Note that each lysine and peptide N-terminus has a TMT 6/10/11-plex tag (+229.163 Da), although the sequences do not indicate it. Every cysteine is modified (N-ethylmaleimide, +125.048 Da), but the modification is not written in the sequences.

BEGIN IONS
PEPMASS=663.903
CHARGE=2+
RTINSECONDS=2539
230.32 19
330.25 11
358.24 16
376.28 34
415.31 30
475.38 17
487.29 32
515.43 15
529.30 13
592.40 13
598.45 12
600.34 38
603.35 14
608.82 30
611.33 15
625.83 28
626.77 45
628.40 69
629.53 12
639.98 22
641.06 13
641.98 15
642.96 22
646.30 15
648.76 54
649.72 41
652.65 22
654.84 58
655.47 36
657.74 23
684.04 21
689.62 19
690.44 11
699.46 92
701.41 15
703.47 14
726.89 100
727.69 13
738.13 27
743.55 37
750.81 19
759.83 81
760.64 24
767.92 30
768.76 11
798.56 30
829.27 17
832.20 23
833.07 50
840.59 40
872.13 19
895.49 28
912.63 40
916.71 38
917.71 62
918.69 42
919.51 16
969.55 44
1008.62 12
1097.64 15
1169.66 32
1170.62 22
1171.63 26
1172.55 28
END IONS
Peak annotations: y6 at 628.40, y8 +LV at 840.59, y9 +E at 969.55, b1 +Q at 358.24, b2 +E at 487.29, b3 +L at 600.34, b4 +V at 699.46, b6 +PV at 895.49, b7 +L at 1008.62, y6-NH3 at 611.33, a1 at 330.25, precursor-H2O²⁺ at 654.84, y6 13C at 629.53
Ranking:
1. QELVPVLGSR, 99%
Elemental formula: C56[13C]4H104N15[15N]O17
Monoisotopic mass: 1325.7870 Da
Bond coverage: 6 of 9
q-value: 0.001
Protein's organism: Mus musculus
Measured neutral mass: 1325.791 Da

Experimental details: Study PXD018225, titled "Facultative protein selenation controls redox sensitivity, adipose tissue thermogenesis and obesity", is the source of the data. Material from Mus musculus was analysed. Digest: trypsin. Acquired on LTQ Orbitrap Velos with CID. Fragment tolerance: 0.5 m/z.